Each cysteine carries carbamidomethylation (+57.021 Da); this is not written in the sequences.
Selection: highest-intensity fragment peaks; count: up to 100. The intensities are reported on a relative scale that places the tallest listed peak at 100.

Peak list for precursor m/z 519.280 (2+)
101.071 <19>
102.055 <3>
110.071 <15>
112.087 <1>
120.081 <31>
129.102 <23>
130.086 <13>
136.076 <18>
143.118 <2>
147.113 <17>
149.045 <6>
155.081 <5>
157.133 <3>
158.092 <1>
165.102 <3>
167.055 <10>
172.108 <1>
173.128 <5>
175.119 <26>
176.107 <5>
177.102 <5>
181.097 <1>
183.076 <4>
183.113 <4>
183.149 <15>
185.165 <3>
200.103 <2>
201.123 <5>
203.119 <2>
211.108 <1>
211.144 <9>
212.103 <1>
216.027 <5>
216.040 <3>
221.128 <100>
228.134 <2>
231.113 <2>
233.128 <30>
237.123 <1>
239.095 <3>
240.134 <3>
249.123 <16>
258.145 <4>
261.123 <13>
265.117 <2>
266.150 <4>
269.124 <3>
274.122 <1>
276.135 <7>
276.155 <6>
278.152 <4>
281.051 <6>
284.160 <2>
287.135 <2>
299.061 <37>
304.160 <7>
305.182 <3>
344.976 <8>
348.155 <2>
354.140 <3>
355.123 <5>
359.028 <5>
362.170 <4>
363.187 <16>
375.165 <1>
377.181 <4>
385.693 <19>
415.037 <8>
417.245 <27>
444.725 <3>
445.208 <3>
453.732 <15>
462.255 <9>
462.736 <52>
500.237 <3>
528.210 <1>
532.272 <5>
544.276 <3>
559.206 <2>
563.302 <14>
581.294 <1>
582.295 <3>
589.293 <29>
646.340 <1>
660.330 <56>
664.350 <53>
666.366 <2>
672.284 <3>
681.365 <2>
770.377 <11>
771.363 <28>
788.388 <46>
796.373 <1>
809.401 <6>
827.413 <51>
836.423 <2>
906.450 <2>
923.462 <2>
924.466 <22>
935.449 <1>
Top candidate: LPYTTVSEK, probability 0.99
PTMs: none
Formula: C47H76N10O16
Calculated monoisotopic mass: 1036.5441 Da
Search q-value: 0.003
Precursor neutral mass: 1036.545 Da
Residues whose order the peaks leave open: none
Fragment matches:
mz,ion
664.350,y6
462.736,y8^2
827.413,y7
129.102,y1-H2O
924.466,y8
136.076,imm(Y)
147.113,y1
363.187,y3
453.732,y8-H2O^2
183.149,a2
563.302,y5
130.086,y1-NH3
211.144,b2
462.255,y4
809.401,y7-H2O
276.155,y2
258.145,y2-H2O
362.170,internal PYT
102.055,imm(E)
906.450,y8-H2O
646.340,y6-H2O

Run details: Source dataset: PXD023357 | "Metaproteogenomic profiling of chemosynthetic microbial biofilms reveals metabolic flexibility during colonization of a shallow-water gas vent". Recorded for this sample: organism: microbial mat metagenome (Epsilon- and Gammaproteobacteria); material: filamentous microbial biofilm; setting: shallow-water marine gas vent, about 3 m depth; extract: total protein, Laemmli buffer and urea, in-gel trypsin digest; method: label-free nanoLC-MS/MS, C18, Q Exactive HF, data-dependent acquisition. The enzyme used for digestion was trypsin.